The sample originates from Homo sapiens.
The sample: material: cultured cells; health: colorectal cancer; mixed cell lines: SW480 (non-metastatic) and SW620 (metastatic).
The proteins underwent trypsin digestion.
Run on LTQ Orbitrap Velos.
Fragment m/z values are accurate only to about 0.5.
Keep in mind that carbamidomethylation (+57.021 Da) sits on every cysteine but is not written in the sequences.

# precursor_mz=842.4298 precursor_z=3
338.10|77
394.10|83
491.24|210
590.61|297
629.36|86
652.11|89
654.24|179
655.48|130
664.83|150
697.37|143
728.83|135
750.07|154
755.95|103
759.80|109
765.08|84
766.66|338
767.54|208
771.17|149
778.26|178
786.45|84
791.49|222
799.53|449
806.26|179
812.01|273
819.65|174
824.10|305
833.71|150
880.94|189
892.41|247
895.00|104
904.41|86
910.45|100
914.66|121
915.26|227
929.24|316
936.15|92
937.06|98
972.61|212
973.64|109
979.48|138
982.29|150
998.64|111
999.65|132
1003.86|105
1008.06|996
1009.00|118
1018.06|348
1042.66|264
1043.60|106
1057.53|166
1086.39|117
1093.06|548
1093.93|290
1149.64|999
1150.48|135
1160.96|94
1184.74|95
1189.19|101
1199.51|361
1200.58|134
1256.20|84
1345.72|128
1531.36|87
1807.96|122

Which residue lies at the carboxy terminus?
K, that is, lysine.

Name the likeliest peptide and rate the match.
  KVIAVADDFCKVHLFQYPCSK, probability 99%

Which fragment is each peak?
394.10 y3 | 491.24 y4 | 654.24 y5 | 929.24 y7 | 1042.66 y8 | 915.26 y14²⁺ | 972.61 y15²⁺ | 1008.06 y16²⁺ | 1093.06 y18²⁺ | 1149.64 y19²⁺ | 766.66 y19³⁺ | 1199.51 y20²⁺ | 697.37 b7 | 1018.06 b17²⁺ | 664.83 b12-H2O²⁺ | 1057.53 y17²⁺ or b18-H2O²⁺ | 1043.60 y8 M+1

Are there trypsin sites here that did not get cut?
The enzyme failed to cut after K1 and K11, giving a count of 2.

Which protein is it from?
Echinoderm microtubule-associated protein-like 4 (EML4, Q9HC35), residues 802 to 822.

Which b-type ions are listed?
b7 and b17.